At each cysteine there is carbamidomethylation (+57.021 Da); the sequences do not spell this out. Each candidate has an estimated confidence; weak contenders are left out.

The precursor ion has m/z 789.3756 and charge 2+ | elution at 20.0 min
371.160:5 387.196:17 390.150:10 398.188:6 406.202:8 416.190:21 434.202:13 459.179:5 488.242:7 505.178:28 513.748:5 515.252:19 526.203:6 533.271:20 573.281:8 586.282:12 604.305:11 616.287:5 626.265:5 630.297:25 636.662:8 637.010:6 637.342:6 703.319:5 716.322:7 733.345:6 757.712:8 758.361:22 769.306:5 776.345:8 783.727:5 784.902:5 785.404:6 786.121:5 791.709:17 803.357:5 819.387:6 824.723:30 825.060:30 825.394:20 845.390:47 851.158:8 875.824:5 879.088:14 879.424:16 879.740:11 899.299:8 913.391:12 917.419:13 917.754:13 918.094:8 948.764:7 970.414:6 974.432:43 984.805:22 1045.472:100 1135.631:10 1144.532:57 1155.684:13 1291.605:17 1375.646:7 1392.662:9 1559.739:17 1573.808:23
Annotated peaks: no assignments
Likeliest peptide: unidentified
Measured neutral mass: 1576.737 Da

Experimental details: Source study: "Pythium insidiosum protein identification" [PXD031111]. Sample organism: Pythium sp. PV So7. Recorded for this sample: strain: Pi-S; material: cell-free culture filtrate; medium: Sabouraud dextrose broth; time: 7 days; treatment: 37 °C (body temperature). Proteins were proteolysed with trypsin. Note that the instrument was Bruker Daltonics micrOTOF series.